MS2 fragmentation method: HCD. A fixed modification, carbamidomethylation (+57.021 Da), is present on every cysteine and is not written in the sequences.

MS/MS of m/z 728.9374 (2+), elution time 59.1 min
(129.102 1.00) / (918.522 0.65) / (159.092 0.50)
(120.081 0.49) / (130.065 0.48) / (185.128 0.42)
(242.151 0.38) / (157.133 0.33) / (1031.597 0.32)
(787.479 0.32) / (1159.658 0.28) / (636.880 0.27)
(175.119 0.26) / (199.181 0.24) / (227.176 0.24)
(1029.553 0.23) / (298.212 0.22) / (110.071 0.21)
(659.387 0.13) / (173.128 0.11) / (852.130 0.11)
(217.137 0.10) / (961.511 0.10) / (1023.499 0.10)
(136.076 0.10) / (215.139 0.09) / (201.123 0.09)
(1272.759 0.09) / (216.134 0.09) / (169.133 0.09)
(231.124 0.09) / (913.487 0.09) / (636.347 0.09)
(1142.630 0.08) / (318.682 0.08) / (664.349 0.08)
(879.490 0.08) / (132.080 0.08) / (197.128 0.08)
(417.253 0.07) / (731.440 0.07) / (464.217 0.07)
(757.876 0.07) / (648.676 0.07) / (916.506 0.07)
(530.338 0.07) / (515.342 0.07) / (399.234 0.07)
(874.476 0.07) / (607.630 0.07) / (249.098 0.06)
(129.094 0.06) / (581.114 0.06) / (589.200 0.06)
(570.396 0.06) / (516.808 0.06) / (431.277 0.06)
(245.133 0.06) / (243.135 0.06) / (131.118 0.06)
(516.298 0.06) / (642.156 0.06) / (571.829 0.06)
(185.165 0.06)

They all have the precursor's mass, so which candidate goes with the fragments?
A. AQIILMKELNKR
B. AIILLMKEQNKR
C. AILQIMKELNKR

Option C. The b and y ion matches total 8 for A, 7 for B and 13 for C.

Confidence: secure
Labelled peaks: 157.13 (a2), 175.12 (y1), 185.13 (b2), 298.21 (b3), 417.25 (y3), 516.30 (y8 2+), 530.34 (y4), 571.83 (y9-NH3 2+), 636.88 (y10 2+), 659.39 (y5), 787.48 (y6), 918.52 (y7), 1031.60 (y8), 1142.63 (y9-NH3), 1159.66 (y9), 1272.76 (y10)